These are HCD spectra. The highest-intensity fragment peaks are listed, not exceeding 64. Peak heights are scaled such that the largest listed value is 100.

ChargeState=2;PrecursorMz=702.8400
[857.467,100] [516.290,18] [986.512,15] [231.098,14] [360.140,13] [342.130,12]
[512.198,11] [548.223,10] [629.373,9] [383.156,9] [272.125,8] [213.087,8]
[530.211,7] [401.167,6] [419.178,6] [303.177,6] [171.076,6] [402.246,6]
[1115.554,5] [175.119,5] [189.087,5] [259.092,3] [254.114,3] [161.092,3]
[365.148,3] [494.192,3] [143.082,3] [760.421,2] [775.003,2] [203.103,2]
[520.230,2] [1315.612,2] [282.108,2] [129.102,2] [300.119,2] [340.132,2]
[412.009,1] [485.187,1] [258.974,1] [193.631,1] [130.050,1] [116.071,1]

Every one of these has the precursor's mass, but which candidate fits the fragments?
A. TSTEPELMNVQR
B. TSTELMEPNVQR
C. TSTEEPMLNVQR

C, sequence TSTEEPMLNVQR. Count of matched b and y ions: 9 for A, 8 for B and 12 for C.

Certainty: near certain, 99%
Fragment ions:
857.467,y(7)
516.290,y(4)
986.512,y(8)
231.098,internal TE
360.140,internal TEE
342.130,internal TEE-H2O
548.223,b(5)
629.373,y(5)
272.125,b(3)-H2O
213.087,internal TE-H2O
530.211,b(5)-H2O
401.167,b(4)-H2O
419.178,b(4)
303.177,y(2)
171.076,b(2)-H2O
402.246,y(3)
1115.554,y(9)
175.119,y(1)
189.087,b(2)
259.092,internal EE
161.092,a(2)
760.421,y(6)
203.103,internal TE-CO
520.230,a(5)